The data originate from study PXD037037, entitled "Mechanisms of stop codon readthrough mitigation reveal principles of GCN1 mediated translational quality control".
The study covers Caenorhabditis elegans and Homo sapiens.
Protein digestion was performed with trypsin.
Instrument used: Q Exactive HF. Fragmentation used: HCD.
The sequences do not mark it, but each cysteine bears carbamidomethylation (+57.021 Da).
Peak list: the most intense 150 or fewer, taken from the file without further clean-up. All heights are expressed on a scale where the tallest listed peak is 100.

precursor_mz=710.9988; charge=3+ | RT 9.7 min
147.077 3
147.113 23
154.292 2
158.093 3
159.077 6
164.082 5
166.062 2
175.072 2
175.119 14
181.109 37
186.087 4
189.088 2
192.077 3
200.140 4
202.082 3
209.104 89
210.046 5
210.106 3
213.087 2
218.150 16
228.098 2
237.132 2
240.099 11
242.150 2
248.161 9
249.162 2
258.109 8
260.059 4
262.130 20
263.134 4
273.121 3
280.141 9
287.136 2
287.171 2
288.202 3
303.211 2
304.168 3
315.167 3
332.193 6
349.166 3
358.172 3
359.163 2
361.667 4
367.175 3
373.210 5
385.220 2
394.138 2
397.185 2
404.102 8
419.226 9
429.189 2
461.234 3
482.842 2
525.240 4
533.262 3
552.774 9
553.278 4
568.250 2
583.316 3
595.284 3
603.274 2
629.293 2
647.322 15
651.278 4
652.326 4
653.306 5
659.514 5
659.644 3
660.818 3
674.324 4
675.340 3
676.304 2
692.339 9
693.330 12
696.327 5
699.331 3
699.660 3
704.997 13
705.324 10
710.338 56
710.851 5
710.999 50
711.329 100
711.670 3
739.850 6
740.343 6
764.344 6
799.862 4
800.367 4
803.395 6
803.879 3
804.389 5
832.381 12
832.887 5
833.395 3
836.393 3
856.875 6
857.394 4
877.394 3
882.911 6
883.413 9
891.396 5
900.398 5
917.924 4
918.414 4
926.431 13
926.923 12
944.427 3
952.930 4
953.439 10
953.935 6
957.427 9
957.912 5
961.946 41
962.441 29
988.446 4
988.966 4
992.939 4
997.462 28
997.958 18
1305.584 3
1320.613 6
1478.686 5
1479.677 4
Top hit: HAASTGQSASETRENANSNAK - very high
PTMs: none
Chemical formula: C82H135N31O36
Calculated monoisotopic mass: 2129.9686 Da
Precursor mass error: +2.8 ppm
Matched intensity: 68%
Backbone bonds with an ion: 16 of 20
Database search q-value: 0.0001
Protein match: Mitochondrial import inner membrane translocase subunit tim-16 (F45G2.8, O62250)
Protein positions: 39-59
Observed mass: 2129.975 Da
Stretches of unproven order: S10-E11, T12-N15
Fragment annotation: y1 at 147.11, GQ-CO internal at 158.09, AS internal at 159.08, a2 at 181.11, GQ internal at 186.09, ST internal at 189.09, y2-H2O at 200.14, NS internal at 202.08, b2 at 209.10, b2 M+1 at 210.11, y2 at 218.15, b3-H2O at 262.13, b3-H2O M+1 at 263.13, GQS internal at 273.12, b3 at 280.14, TGQ internal at 287.14, y3-NH3 at 315.17, y3 at 332.19, b4-H2O at 349.17, b8-H2O^2+ at 361.67, b4 at 367.18, b9-H2O^2+ at 397.19, y4 at 419.23, b6 at 525.24, y5 at 533.26, y10^2+ at 552.77, y10^2+ M+1 at 553.28, b7 at 653.31, y12^2+ at 660.82, y13^2+ at 696.33, p-H2O^3+ at 705.00, p^3+ at 711.00, p^3+ M+1 at 711.33, p^3+ M+2 at 711.67, y14^2+ at 739.85, b15^2+ at 764.34, b16^2+ at 799.86, b16^2+ M+1 at 800.37, y15^2+ at 803.88, y16^2+ at 832.38, y16^2+ M+1 at 832.89, y16^2+ M+2 at 833.40, b17^2+ at 856.88, y17^2+ at 882.91, y17^2+ M+1 at 883.41, b18-H2O^2+ at 891.40, b18^2+ at 900.40, y18-NH3^2+ at 917.92, y18^2+ at 926.43, y19-H2O^2+ at 952.93, y19-NH3^2+ at 953.44, y19-NH3^2+ M+1 at 953.94, b19^2+ at 957.43, y19^2+ at 961.95, y19^2+ M+1 at 962.44, y20-H2O^2+ at 988.45, b20^2+ at 992.94, y20^2+ at 997.46, y20^2+ M+1 at 997.96, y12 at 1320.61, y14 at 1478.69